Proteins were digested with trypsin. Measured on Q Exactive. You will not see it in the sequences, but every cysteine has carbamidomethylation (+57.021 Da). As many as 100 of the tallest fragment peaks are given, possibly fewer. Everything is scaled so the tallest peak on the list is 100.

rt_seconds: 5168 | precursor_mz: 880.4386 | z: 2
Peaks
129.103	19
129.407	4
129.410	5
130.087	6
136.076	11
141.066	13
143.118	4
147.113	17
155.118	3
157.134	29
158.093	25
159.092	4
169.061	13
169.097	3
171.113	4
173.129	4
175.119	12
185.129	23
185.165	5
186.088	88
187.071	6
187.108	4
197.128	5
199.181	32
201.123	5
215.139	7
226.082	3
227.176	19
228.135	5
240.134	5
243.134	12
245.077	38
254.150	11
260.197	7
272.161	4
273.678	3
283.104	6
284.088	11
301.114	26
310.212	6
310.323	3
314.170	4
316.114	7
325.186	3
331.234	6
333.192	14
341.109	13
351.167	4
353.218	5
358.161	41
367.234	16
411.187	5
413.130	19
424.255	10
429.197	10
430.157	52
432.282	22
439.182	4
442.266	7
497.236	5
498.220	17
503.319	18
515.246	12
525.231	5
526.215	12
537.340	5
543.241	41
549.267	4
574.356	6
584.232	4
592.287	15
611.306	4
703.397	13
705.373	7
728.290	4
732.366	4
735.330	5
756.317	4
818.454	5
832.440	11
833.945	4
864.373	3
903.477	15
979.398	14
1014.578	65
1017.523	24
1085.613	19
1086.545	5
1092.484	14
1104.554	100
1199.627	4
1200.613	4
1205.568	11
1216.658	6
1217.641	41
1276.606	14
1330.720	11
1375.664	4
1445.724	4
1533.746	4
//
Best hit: NADELISNAEEAATALK (0.99)
PTMs: none | Elemental formula: C73H122N20O30 | Monoisotopic mass: 1758.8636 Da | Explained intensity: 62% | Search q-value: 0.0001
Assignments: 129.10 (y1-18), 130.09 (y1-17), 147.11 (y1), 157.13 (internal-AL-28), 158.09 (a2), 169.06 (b2-17), 173.13 (internal-IS-28), 185.13 (internal-AL), 186.09 (b2), 187.07 (internal-AD), 201.12 (internal-IS), 215.14 (internal-EL-28), 243.13 (internal-EL), 245.08 (internal-DE), 260.20 (y2), 283.10 (b3-18), 284.09 (b3-17), 301.11 (b3), 316.11 (internal-ADE), 331.23 (y3), 358.16 (internal-DEL), 413.13 (b4-17), 429.20 (internal-ADEL), 430.16 (b4), 432.28 (y4), 503.32 (y5), 515.25 (a5), 525.23 (b5-18), 526.22 (b5-17), 543.24 (b5), 574.36 (y6), 703.40 (y7), 832.44 (y8), 903.48 (y9), 1017.52 (y10), 1086.55 (y11-18), 1104.55 (y11), 1199.63 (y12-18), 1200.61 (y12-17), 1217.64 (y12), 1330.72 (y13)
Probably mixed in: ILGTVALIDEGETDWK, 2+, precursor 880.46. Ions: 227.18 (b2), 333.19 (y2), 549.27 (y4), 735.33 (y6), 864.37 (y7), 979.40 (y8), 1092.48 (y9), 1205.57 (y10), 1276.61 (y11), 1533.75 (y14)